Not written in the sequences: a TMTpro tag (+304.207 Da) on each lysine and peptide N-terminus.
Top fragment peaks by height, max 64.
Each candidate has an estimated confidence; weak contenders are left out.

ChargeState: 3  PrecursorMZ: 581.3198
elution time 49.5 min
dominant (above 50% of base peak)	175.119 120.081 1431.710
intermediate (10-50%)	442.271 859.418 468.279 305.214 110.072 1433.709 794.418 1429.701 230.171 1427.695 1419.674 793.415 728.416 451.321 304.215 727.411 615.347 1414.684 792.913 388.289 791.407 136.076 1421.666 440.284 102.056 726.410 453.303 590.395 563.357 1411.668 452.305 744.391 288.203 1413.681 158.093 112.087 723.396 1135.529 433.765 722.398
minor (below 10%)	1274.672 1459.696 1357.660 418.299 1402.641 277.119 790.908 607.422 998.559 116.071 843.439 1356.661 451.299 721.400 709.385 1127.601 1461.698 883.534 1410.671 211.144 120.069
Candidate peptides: {"YFEDFEKR": "99%"}
Mods: only the fixed ones; Elemental formula: C69[13C]14H122N14[15N]4O22; Calculated mass: 1740.9332 Da; Backbone bonds with an ion: 6 of 7; Protein: DNA polymerase beta (Polb, Q8K409); Protein positions: 142-149; Organism: Mus musculus; Precursor neutral mass: 1740.938 Da; Order taken from the database: F5-E6
Assignments:
y1	175.12
y2	607.42
y2(2+)	304.22
y4	883.53
y4(2+)	442.27
y5	998.56
y6	1127.60
y7	1274.67
b1	468.28
b2	615.35
b3	744.39
b4	859.42
b6	1135.53
y1-17	158.09
y2-17	590.40
a1	440.28
immonium E	102.06
immonium R-17	112.09
immonium F	120.08
immonium Y	136.08
cleaved tag	305.21

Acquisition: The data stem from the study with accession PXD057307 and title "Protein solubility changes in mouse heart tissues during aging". Species of origin: Mus musculus. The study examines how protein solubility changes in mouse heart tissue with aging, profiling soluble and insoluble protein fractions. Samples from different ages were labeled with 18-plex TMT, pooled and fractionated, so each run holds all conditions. The enzyme used for digestion was trypsin. Fragmentation by HCD; spectra measured on Q Exactive HF.